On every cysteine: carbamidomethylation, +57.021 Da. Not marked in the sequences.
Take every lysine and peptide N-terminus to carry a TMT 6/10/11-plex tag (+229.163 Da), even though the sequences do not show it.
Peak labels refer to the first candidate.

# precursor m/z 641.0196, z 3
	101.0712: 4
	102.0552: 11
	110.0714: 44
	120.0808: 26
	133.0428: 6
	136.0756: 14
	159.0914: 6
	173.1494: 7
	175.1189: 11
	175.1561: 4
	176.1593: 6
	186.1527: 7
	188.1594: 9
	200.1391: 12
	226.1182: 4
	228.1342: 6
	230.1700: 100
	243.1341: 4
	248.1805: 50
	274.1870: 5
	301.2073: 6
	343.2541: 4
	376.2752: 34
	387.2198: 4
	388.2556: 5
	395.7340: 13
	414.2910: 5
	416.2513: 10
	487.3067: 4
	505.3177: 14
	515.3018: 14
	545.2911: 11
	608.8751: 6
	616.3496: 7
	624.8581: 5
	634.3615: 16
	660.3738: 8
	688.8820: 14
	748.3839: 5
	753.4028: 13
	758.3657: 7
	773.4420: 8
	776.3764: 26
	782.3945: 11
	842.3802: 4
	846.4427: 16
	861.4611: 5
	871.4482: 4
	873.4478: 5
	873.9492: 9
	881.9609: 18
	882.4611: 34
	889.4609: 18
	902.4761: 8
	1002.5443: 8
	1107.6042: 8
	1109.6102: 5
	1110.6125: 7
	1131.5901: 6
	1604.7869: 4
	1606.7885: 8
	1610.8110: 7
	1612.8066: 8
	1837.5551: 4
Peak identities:
376.2752 → y1
505.3177 → y2
634.3615 → y3
395.7340 → y4(2+)
688.8820 → y10(2+)
753.4028 → y11(2+)
416.2513 → b1
545.2911 → b2
776.3764 → b5
889.4609 → b6
1002.5443 → b7
1131.5901 → b8
487.3067 → y2-H2O
616.3496 → y3-H2O
773.4420 → y4-NH3
387.2198 → y4-NH3(2+)
902.4761 → y5-NH3
758.3657 → b5-H2O
871.4482 → b6-H2O
388.2556 → a1
748.3839 → a5
861.4611 → a6
102.0552 → Imm-E
159.0914 → Imm-W
230.1700 → cleaved tag
Candidate: WESGSLLEREEK (prob. 0.99)
PTMs: only the fixed ones
Formula: C79[13C]8H139N19[15N]2O27
Monoisotopic mass: 1920.0358 Da
Mass error: +0.6 ppm
Cleavages seen: 9 of 11
Protein match: Transcription elongation regulator 1 (Tcerg1, Q8CGF7)
Location: 933-944
Species: Mus musculus
Order taken from the database: S3-S5

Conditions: Sample species: Mus musculus. Sample conditions: material: primary lung fibroblasts; tmt channels: control, hypoosmotic, hyperosmotic, low temperature, high temperature (duplicates) mixed in one run. Protease for the digest: trypsin. Acquired on Q Exactive with HCD.